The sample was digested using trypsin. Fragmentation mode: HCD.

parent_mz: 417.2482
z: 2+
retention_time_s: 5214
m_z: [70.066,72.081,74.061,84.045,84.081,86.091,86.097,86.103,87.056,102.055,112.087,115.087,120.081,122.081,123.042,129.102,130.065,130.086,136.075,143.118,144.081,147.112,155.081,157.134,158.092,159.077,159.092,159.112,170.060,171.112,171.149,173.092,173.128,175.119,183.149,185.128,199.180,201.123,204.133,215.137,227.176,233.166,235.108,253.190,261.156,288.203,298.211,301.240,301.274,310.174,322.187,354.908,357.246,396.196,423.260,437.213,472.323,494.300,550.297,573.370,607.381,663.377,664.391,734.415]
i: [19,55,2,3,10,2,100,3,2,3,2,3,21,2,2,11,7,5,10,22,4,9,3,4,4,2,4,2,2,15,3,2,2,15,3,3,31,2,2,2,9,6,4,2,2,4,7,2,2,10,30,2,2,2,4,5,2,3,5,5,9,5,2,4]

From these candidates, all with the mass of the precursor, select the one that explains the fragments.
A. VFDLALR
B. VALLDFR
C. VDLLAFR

Choice B (VALLDFR).

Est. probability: 0.99
Ions assigned:
72.081,V immonium
86.097,L/I immonium
112.087,R-17 immonium
120.081,F immonium
143.118,a2
157.134,int AL-28
158.092,y1-17
171.112,b2
175.119,y1
185.128,int AL
199.180,int LL-28
227.176,int LL
298.211,int ALL
322.187,y2
437.213,y3
494.300,b5-18
550.297,y4
663.377,y5
734.415,y6